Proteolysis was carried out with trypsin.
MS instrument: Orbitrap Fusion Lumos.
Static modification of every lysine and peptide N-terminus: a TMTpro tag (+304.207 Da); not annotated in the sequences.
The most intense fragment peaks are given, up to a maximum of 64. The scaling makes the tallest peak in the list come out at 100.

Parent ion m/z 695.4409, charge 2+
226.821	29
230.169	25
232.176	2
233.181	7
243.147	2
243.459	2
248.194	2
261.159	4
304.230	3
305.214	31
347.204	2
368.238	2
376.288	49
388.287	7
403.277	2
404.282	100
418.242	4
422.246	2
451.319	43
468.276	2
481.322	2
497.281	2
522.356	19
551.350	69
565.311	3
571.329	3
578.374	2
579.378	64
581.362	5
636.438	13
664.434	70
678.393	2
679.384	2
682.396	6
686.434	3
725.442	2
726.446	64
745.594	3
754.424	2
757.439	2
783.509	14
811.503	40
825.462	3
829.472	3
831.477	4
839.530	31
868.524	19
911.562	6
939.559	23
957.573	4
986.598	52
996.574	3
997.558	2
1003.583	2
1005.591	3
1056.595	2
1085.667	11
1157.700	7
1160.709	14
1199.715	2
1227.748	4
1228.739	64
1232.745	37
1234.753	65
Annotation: 451.319 y1 +K, 522.356 y2 +A, 579.378 y3 +G, 726.446 y4 +F, 839.530 y5 +L, 986.598 y6 +F, 404.282 b1 +V, 551.350 b2 +F, 664.434 b3 +L, 811.503 b4 +F, 868.524 b5 +G, 939.559 b6 +A, 376.288 a1, 636.438 a3, 783.509 a4, 911.562 a6, 686.434 precursor-H2O++, 261.159 internal FL, 305.214 intact tag
Match: VFLFGAK
Est. probability: 99%
Modifications: only the fixed ones
Chemical formula: C56[13C]14H110N10[15N]4O14
Theoretical neutral mass: 1388.8677 Da
Share of listed intensity explained: 67%
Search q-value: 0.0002
Residues whose order the peaks leave open: none